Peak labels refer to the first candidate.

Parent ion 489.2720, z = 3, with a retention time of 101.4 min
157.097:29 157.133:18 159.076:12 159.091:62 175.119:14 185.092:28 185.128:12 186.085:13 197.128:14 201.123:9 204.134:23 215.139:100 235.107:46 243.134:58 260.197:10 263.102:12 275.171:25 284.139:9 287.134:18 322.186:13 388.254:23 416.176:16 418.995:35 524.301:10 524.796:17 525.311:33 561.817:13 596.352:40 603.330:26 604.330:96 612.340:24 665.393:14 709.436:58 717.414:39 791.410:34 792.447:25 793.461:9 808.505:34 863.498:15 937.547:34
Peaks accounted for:
- a2, 215.139
- y7, 709.436
- b2, 243.134
- y6, 596.352
- y9, 937.547
- y8, 808.505
- y5, 525.311
- y12-H2O^2+, 603.330
- y3, 275.171
- y12^2+, 612.340
- y4, 388.254
- y2, 204.134
- internal TGQ, 287.134
- internal LA-CO, 157.133
- y10-NH3^2+, 524.796
- internal ETGQ, 416.176
- y11^2+, 561.817
- internal GQ, 186.085
- internal LAH, 322.186
- internal LA, 185.128
- internal TG, 159.076
- y10-H2O^2+, 524.301
Call: LETGQEVLAHIAGK [99%]
Mods: none
Chemical formula: C64H108N18O21
Calculated mass: 1464.7936 Da
Mass error: +0.4 ppm
Explained intensity: 55%
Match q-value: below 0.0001
Observed mass: 1464.794 Da
Order not shown by the fragments: L1-E2, G4-Q5, G13-K14

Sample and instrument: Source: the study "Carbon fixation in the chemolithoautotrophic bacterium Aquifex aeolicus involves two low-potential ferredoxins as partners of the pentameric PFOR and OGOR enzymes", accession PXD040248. Sample origin: Aquifex aeolicus. The sample: strain: VF5; material: cells; medium: SME mineral medium with thiosulfate under H2/CO2; time: late exponential phase; extract: total protein extract (5% SDS), S-Trap digestion. The digesting enzyme was trypsin. Instrument: Q Exactive, HCD.